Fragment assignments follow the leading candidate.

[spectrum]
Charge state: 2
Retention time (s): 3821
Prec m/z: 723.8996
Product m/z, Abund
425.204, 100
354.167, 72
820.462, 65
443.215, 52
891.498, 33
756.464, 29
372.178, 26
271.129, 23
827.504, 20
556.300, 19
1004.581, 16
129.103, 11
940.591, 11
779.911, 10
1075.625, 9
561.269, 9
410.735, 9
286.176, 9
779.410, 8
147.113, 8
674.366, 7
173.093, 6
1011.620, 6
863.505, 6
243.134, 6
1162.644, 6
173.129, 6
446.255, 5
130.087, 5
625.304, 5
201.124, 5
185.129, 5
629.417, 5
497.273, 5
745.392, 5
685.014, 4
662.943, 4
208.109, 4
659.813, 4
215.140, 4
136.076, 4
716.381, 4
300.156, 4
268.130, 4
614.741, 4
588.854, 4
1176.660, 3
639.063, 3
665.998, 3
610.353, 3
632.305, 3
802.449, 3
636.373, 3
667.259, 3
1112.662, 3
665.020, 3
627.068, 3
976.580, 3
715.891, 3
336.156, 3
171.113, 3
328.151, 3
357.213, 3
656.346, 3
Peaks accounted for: {"y1": 147.113, "y5": 636.373, "y7": 820.462, "y7^2": 410.735, "y8": 891.498, "y8^2": 446.255, "y9": 1004.581, "y10": 1075.625, "y11": 1176.660, "b2": 271.129, "b3": 372.178, "b4": 443.215, "b5": 556.300, "y1-18": 129.103, "y1-17": 130.087, "y7-64": 756.464, "y7-18": 802.449, "y8-64": 827.504, "y9-64": 940.591, "y10-64": 1011.620, "b3-18": 354.167, "b4-18": 425.204, "a2": 243.134, "internal TA": 173.093, "internal AL": 185.129, "internal IT": 215.140, "internal ITA": 286.176, "internal TALA": 357.213, "internal PSTM[+15.9949]K": 561.269}
Proposed sequence: [+27.9949]-EITALAPSTM[+15.9949]KIK - probable, 90%
Modified residues: formylation on the N-terminus and oxidation on M10
Error: +3.2 ppm
Intensity explained: 79%
Cleavages seen: 7 of 12
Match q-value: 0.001
Order not fixed by the main ion series: E1-I2, P7-S8, T9-I12

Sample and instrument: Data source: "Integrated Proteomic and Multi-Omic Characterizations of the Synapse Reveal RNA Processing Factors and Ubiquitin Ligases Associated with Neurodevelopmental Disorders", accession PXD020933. Species listed for the study: Homo sapiens and Mus musculus. Sample details: material: cortex; genotype: wild type; treatment: immunoprecipitation with anti-CUL3; time: adult; extract: immunoprecipitate. The peptides come from proteins digested with trypsin. Instrument: Q Exactive, HCD.